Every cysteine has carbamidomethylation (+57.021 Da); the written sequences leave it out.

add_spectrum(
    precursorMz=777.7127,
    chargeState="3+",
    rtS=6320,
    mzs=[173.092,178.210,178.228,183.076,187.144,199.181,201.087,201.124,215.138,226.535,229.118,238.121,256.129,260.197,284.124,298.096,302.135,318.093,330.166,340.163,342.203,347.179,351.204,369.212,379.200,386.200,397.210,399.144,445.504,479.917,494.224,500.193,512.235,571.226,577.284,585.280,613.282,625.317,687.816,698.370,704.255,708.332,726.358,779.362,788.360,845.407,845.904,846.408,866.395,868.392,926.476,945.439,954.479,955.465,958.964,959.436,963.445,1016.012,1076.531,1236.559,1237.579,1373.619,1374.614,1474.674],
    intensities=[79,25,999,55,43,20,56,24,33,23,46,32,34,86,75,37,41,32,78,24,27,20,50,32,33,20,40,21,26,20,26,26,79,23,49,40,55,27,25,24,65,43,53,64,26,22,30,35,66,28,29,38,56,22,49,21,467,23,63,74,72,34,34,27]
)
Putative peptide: EATLDILTTHCIPSAMSDDLK
Match probability: 99%
Calculated monoisotopic mass: 2330.1134 Da; Mass error: +1.2 ppm; Share of listed intensity explained: 54%; Residues whose order the peaks leave open: E1-A2, D5-L7, S17-D19, L20-K21
Fragment assignments:
y(9)+ 963.445
y(2)+ 260.197
b(5)-H2O+ 512.235
a(2)+ 173.092
internal-TLD 330.166
b(3)-H2O+ 284.124
y(11)+ 1236.559
b(11)-H2O+ 1237.579
y(8)+ 866.395
y(7)+ 779.362
y(10)+ 1076.531
b(2)+ 201.087
b(2)-H2O+ 183.076
y(17)++ 958.964
y(5)+ 577.284
internal-LD 229.118
internal-TL-CO 187.144
y(6)+ 708.332
b(3)+ 302.135
b(4)-H2O+ 397.210
y(9)-H2O+ 945.439
internal-HC 298.096
y(12)+ isotope 1374.614
y(12)+ 1373.619
internal-PSA 256.129
internal-TL 215.138
internal-SDD 318.093
internal-PSA-H2O 238.121
internal-IPSA 369.212
internal-LDI 342.203
y(13)+ 1474.674
b(6)-H2O+ 625.317
internal-TTHC 500.193
y(14)++ 788.360
internal-LD-CO 201.124
internal-TTH 340.163
internal-THC 399.144

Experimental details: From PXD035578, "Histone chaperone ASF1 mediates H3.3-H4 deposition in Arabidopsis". The analysed material came from Arabidopsis thaliana. The digesting enzyme was trypsin. Dissociation method: HCD.